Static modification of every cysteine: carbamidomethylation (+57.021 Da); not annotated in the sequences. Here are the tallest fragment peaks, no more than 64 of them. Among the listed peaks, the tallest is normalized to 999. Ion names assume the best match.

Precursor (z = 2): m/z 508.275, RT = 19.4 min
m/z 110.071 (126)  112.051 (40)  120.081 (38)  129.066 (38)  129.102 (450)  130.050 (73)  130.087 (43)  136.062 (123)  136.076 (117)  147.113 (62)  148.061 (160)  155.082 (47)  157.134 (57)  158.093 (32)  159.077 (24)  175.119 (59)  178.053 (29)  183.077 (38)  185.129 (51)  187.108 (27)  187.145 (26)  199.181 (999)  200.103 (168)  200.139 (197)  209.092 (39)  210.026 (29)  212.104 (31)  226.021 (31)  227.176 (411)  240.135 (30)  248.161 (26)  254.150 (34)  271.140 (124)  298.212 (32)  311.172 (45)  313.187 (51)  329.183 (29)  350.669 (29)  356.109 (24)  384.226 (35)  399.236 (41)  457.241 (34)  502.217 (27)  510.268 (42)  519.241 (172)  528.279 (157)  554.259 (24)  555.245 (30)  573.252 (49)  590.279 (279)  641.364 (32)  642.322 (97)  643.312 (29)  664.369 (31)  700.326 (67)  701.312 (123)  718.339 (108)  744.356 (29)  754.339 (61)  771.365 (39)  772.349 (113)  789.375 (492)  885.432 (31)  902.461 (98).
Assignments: y1 +E 148.061; y4 +KEN 519.241; y5 +A 590.279; y6 +Q 718.339; y7 +A 789.375; y8 +L 902.461; b2 +IL 227.176; b3 +A 298.212; y1-18 130.050; y4-17 502.217; y5-17 573.252; y6-18 700.326; y6-17 701.312; y6-18^2 350.669; y7-18 771.365; y7-17 772.349; y8-17 885.432; a2 199.181; internal LA-28 157.134; internal LA 185.129; internal AQ 200.103; internal AK 200.139; internal AQA 271.140; internal AKE-18 311.172; internal LAQ 313.187; internal AKE 329.183; internal LAQA 384.226; internal AQAK 399.236; internal QAKE 457.241
Best match: ILAQAKENE
Conf.: confident
Modifications: none; Elemental formula: C43H74N12O16; Calculated mass: 1014.5346 Da; Intensity explained: 66%; Cleavages seen: 6 of 8; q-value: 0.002; Protein's organism: Homo sapiens; Observed mass: 1014.535 Da

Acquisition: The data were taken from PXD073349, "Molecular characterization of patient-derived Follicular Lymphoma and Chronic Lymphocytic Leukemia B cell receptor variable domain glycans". The sample was obtained from Homo sapiens. Protease used: Glu-C. MS used: Orbitrap Exploris 480.